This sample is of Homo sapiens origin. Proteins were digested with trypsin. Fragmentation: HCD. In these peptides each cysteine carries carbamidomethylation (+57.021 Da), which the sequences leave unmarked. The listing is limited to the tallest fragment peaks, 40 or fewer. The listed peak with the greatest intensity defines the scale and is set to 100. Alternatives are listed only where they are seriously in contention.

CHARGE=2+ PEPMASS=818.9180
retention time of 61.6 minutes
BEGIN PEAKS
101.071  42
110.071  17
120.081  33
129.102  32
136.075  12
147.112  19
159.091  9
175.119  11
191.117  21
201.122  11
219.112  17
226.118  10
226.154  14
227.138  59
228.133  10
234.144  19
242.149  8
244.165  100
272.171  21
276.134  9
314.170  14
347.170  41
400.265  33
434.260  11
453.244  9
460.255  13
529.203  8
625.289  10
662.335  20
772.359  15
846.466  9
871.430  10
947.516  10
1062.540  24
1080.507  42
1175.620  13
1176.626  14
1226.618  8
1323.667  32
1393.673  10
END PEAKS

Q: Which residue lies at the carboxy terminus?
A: That is lysine (K).

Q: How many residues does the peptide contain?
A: The peptide is 15 residues long.

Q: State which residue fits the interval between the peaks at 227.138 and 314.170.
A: The interval measures 87.032 and matches serine (S), residue mass 87.032.

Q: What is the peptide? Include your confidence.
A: [Acetyl]-ALSPGANLVFHEDPK
ID confidence: 0.99

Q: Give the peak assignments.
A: [(147.112, "y1+"), (244.165, "y2+"), (625.289, "y5+"), (772.359, "y6+"), (871.430, "y7+"), (1226.618, "y11+"), (1323.667, "y12+"), (662.335, "y12++"), (227.138, "b2+"), (314.170, "b3+"), (1393.673, "b13+"), (129.102, "y1-H2O+"), (226.154, "y2-H2O+"), (201.122, "int. LS"), (226.118, "int. PGA"), (228.133, "int. NL"), (453.244, "int. PGANL"), (529.203, "int. FHED"), (110.071, "imm(H)"), (120.081, "imm(F)")]
Probably mixed in: AFQLLDTGQNLTVSK (2+, m/z 817.94): b2+ 219.112, y2+ 234.144, b3+ 347.170, y4+ 434.260, b4+ 460.255, y8+ 846.466, y9+ 947.516, y10+ 1062.540, y11+ 1175.620